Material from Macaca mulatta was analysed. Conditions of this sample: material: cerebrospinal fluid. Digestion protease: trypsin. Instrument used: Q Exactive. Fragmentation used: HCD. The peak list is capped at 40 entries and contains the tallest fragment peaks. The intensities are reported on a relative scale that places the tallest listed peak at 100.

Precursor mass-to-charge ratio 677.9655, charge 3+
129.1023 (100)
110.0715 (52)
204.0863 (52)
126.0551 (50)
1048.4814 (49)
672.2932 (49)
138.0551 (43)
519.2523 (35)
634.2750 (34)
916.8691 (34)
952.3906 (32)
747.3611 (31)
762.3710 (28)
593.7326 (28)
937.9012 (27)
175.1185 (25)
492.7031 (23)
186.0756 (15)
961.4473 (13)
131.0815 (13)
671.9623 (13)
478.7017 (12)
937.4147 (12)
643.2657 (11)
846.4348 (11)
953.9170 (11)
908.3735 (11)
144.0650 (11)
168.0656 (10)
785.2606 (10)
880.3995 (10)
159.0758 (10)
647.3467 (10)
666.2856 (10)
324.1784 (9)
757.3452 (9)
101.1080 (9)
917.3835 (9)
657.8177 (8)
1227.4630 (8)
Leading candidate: KASDDSNEHSDVIDSQER (prob. 99%)
Chemical formula: C79H126N26O37; Intensity explained: 52%; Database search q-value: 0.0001; Protein: Osteopontin isoform a (SPP1, F7F5M6); Protein positions: 249-266; Observed mass: 2030.875 Da; Order not fixed by the main ion series: S3-H9, S15-E17
Fragment assignments: [(101.1080, "a1"), (110.0715, "imm(H)"), (131.0815, "internal AS-28"), (159.0758, "internal AS"), (175.1185, "y1"), (492.7031, "b9^2"), (519.2523, "y4"), (593.7326, "b11^2"), (634.2750, "y5"), (643.2657, "b12^2"), (671.9623, "prec-18^3"), (672.2932, "prec-17^3"), (747.3611, "y6"), (846.4348, "y7"), (908.3735, "y16-17^2"), (916.8691, "y16^2"), (952.3906, "y17^2"), (961.4473, "y8"), (1048.4814, "y9")]